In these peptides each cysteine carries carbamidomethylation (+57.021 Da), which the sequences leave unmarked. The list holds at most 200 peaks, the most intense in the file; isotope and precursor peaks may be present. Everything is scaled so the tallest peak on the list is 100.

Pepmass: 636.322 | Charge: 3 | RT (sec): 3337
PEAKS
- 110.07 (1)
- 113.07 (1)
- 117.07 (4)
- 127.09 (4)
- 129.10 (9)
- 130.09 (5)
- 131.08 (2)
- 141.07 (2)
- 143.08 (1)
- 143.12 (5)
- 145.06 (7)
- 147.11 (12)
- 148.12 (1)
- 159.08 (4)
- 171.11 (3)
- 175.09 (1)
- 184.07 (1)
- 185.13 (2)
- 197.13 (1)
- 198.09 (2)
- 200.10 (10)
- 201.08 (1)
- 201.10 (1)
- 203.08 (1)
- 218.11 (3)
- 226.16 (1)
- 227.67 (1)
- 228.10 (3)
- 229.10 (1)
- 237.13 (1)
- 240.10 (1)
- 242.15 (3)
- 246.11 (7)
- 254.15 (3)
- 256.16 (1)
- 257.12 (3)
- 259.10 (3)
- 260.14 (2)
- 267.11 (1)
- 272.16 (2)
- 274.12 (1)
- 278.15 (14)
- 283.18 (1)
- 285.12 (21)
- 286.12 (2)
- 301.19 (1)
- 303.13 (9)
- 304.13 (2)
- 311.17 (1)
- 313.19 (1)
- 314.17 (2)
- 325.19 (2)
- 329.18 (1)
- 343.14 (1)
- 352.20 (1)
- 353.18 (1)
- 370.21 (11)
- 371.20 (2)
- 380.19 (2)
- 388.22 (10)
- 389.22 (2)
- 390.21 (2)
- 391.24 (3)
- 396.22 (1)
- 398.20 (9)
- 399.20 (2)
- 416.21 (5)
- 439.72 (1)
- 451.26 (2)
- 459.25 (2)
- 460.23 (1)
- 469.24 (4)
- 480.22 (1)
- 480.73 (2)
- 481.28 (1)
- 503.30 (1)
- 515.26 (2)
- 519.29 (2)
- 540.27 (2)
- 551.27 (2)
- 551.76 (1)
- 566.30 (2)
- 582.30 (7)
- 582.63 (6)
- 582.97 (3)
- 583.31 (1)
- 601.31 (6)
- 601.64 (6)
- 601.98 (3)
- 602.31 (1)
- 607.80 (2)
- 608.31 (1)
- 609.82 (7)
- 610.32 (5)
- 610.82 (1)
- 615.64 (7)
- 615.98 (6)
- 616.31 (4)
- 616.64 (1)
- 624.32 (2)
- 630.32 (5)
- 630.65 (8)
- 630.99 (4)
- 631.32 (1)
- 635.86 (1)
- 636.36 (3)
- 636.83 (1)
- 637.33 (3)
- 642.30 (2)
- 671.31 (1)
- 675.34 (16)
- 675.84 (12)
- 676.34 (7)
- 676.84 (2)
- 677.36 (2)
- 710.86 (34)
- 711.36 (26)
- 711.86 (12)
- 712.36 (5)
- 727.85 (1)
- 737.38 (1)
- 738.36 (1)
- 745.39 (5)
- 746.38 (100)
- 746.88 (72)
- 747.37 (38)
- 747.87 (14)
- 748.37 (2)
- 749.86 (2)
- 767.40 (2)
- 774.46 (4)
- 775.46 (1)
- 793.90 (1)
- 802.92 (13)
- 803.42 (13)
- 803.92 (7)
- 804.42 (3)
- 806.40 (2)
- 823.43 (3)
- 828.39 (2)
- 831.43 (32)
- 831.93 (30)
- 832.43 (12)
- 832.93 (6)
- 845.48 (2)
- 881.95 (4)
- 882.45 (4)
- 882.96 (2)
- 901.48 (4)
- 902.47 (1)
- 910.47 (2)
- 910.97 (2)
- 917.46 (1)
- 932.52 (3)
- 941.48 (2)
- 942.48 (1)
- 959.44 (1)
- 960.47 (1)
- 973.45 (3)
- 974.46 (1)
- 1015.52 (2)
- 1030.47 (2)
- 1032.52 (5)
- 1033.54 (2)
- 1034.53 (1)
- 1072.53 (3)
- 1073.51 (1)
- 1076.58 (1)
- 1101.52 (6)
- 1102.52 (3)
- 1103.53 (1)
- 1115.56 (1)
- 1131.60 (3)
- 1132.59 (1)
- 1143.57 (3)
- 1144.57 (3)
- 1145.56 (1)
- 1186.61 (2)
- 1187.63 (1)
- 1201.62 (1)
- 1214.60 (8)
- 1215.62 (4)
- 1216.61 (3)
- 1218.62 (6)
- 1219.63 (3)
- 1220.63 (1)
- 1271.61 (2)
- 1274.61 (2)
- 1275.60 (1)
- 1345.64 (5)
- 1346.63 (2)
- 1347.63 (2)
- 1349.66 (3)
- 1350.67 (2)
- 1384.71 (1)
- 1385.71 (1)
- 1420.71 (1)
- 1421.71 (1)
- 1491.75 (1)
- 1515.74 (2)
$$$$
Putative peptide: SGTGIAAMSVMRPEQIMK
Confidence: 0.99
PTMs: none
Theoretical neutral mass: 1905.9475 Da
Share of listed intensity explained: 72%
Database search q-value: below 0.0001
Organism: Homo sapiens
Precursor neutral mass: 1905.944 Da
Order taken from the database: V10-M11, P13-E14
Ion assignments: 117.07 -> a2; 129.10 -> y1-H2O; 130.09 -> y1-NH3; 131.08 -> internal-GT-CO; 141.07 -> internal-GT-H2O; 143.08 -> internal-AA; 143.12 -> internal-GI-CO; 145.06 -> b2; 147.11 -> y1; 148.12 -> y1+i; 159.08 -> internal-GT; 171.11 -> internal-GI; 175.09 -> internal-AM-CO; 185.13 -> internal-IA; 203.08 -> internal-AM; 218.11 -> a3; 228.10 -> b3-H2O; 242.15 -> internal-QI; 246.11 -> b3; 254.15 -> internal-TGI-H2O; 256.16 -> internal-IAA; 260.14 -> y2-H2O; 272.16 -> internal-TGI; 274.12 -> internal-AAM; 278.15 -> y2; 285.12 -> b4-H2O; 286.12 -> b4-H2O+i; 303.13 -> b4; 304.13 -> b4+i; 313.19 -> internal-GIAA; 329.18 -> internal-GTGI; 388.22 -> a5; 389.22 -> a5+i; 391.24 -> y3; 398.20 -> b5-H2O; 399.20 -> b5-H2O+i; 416.21 -> b5; 469.24 -> b6-H2O; 519.29 -> y4; 540.27 -> b7-H2O; 566.30 -> y9²⁺; 601.31 -> y10-NH3²⁺; 609.82 -> y10²⁺; 610.32 -> y10²⁺+i; 610.82 -> y10²⁺+2i; 671.31 -> b8-H2O; 675.34 -> y11²⁺; 675.84 -> y11²⁺+i; 676.34 -> y11²⁺+2i; 676.84 -> y11²⁺+3i; 710.86 -> y12²⁺; 711.36 -> y12²⁺+i; 711.86 -> y12²⁺+2i; 712.36 -> y12²⁺+3i; 745.39 -> y6; 746.38 -> y13²⁺; 746.88 -> y13²⁺+i; 747.37 -> y13²⁺+2i; 747.87 -> y13²⁺+3i; 749.86 -> b15-H2O²⁺; 793.90 -> y14-H2O²⁺; 802.92 -> y14²⁺; 803.42 -> y14²⁺+i; 803.92 -> y14²⁺+2i; 804.42 -> y14²⁺+3i; 806.40 -> b16-H2O²⁺; 831.43 -> y15²⁺; 831.93 -> y15²⁺+i; 832.43 -> y15²⁺+2i; 832.93 -> y15²⁺+3i; 881.95 -> y16²⁺; 882.45 -> y16²⁺+i; 882.96 -> y16²⁺+2i; 901.48 -> y7; 910.47 -> y17²⁺; 910.97 -> y17²⁺+i; 1131.60 -> y9; 1218.62 -> y10; 1219.63 -> y10+i; 1220.63 -> y10+2i; 1349.66 -> y11; 1350.67 -> y11+i; 1420.71 -> y12; 1421.71 -> y12+i; 1491.75 -> y13

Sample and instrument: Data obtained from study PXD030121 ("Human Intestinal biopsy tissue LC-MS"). The sample material stems from Homo sapiens. Sample details: material: colon biopsy tissue; clinical group: severe ulcerative colitis; treatment: none (no infliximab history). Proteolysis was carried out with trypsin. Tandem mass spectra were obtained on Orbitrap Exploris 480 by means of HCD fragmentation.